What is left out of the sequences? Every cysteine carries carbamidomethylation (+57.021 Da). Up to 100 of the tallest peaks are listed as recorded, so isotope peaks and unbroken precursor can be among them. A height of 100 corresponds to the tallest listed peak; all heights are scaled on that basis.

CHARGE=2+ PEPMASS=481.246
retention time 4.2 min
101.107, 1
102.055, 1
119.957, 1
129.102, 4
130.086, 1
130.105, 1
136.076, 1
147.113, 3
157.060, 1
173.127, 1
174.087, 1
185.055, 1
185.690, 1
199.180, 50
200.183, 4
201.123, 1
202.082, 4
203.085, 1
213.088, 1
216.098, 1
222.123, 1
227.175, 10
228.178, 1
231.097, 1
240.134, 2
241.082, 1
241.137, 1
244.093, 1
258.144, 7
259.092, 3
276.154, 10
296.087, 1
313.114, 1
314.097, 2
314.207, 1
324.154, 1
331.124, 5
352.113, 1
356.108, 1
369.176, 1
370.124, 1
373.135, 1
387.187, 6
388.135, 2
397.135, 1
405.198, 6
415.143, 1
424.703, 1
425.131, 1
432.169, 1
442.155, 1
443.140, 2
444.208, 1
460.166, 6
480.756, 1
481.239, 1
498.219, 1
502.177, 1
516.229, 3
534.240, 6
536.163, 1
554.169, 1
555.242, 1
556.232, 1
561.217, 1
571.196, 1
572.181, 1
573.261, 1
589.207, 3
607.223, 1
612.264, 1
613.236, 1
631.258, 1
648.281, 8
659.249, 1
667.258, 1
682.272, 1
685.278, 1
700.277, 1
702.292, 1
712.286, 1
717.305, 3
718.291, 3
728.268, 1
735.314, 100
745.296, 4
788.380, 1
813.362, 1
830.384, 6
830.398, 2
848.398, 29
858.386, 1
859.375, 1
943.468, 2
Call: LLSNEEEK - very strong, 99%
PTMs: none
Molecular formula: C40H68N10O17
Share of listed intensity explained: 88%
Cleavages seen: 7 of 7
Measured neutral mass: 960.477 Da
Residues whose order the peaks leave open: none
Fragment ions: K immonium (101.107), E immonium (102.055), y1-H2O (129.102), y1-NH3 (130.086), y1-H2O+i (130.105), y1 (147.113), internal LS-CO (173.127), internal SN-CO (174.087), a2 (199.180), a2+i (200.183), internal LS (201.123), internal SN (202.082), internal SN+i (203.085), internal NE-CO (216.098), b2 (227.175), b2+i (228.178), internal EE-CO (231.097), internal EE-H2O (241.082), internal NE (244.093), y2-H2O (258.144), internal EE (259.092), y2 (276.154), internal SNE-H2O (313.114), b3 (314.207), internal SNE (331.124), internal EEE-H2O (370.124), internal NEE (373.135), y3-H2O (387.187), internal EEE (388.135), y3 (405.198), y7²⁺ (424.703), internal LSNE (444.208), internal SNEE (460.166), internal NEEE (502.177), y4-H2O (516.229), y4 (534.240), y5-NH3 (631.258), y5 (648.281), y6-H2O (717.305), y6-NH3 (718.291), y6 (735.314), y7-H2O (830.384), y7 (848.398)

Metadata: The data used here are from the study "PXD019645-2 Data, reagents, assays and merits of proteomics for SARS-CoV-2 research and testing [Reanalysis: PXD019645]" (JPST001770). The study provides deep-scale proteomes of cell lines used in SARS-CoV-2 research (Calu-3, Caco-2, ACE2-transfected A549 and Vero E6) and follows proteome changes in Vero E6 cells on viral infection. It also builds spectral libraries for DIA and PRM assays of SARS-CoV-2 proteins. Digestion of the proteins employed trypsin. Data were collected on Orbitrap Fusion Lumos.